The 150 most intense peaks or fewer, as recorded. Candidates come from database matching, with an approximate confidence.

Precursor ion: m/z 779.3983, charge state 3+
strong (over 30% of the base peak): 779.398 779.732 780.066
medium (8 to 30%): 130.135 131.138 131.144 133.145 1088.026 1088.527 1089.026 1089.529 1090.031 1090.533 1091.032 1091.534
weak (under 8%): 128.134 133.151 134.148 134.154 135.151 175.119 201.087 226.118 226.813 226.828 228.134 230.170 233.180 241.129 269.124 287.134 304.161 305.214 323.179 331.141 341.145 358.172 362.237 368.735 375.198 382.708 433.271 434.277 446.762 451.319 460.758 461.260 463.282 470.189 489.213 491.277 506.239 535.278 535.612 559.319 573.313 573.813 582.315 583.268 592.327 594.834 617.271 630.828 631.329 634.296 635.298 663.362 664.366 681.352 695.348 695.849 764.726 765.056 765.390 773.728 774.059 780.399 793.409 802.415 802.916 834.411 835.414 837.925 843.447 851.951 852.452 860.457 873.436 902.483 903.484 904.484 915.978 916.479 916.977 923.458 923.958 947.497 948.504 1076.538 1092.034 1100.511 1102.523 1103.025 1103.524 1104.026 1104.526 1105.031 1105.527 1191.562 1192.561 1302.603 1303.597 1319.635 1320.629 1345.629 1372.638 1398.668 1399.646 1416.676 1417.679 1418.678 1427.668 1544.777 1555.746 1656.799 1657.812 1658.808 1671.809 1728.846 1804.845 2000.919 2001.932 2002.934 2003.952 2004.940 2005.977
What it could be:
1. [TMTpro]-GETATRPQDEITVQMAER | very high
Modified residues: a TMTpro tag on the N-terminus | Error: -1.4 ppm | Matched intensity: 63% | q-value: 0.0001 | Precursor neutral mass: 2335.173 Da | Order not shown by the fragments: T5-R6
Fragment assignments: 175.119: y1; 304.161: y2; 375.198: y3; 506.239: y4; 634.296: y5; 834.411: y7; 947.497: y8; 1076.538: y9; 1191.562: y10; 1319.635: y11; 1416.676: y12; 923.458: y16++; 362.237: b1; 491.277: b2; 592.327: b3; 663.362: b4; 460.758: b6++; 573.313: b8++; 630.828: b9++; 695.348: b10++; 802.415: b12++; 851.951: b13++; 915.978: b14++; 287.134: y2-NH3; 358.172: y3-NH3; 489.213: y4-NH3; 617.271: y5-NH3; 1302.603: y11-NH3; 1398.668: y12-H2O; 1399.646: y12-NH3; 1555.746: y13-NH3; 1656.799: y14-NH3; 903.484: b6-NH3; 793.409: b12-H2O++; 463.282: a2; 773.728: precursor-NH3+++; 779.398: precursor+++; 201.087: int. AE; 226.118: int. PQ; 228.134: int. VQ; 331.141: int. QMA; 341.145: int. PQD; 470.189: int. PQDE; 583.268: int. PQDEI; 305.214: tag ion; 128.134: tag reporter; 130.135: tag reporter; 131.138: tag reporter; 131.144: tag reporter; 133.145: tag reporter; 133.151: tag reporter; 134.148: tag reporter; 134.154: tag reporter; 135.151: tag reporter; 461.260: b6++ 13C; 573.813: b8++ 13C; 631.329: b9++ 13C; 635.298: y5 13C; 664.366: b4 13C; 695.849: b10++ 13C; 774.059: precursor-NH3+++ 13C; 779.732: precursor+++ 13C; 780.066: precursor+++ 13C2; 780.399: precursor+++ 13C3; 802.916: b12++ 13C; 835.414: y7 13C; 852.452: b13++ 13C; 904.484: b6-NH3 13C; 916.479: b14++ 13C; 916.977: b14++ 13C2; 923.958: y16++ 13C; 948.504: y8 13C; 1192.561: y10 13C; 1303.597: y11-NH3 13C; 1417.679: y12 13C; 1418.678: y12 13C2; 1657.812: y14-NH3 13C; 1658.808: y14-NH3 13C2

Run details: The protease used was trypsin. MS instrument: Orbitrap Fusion Lumos.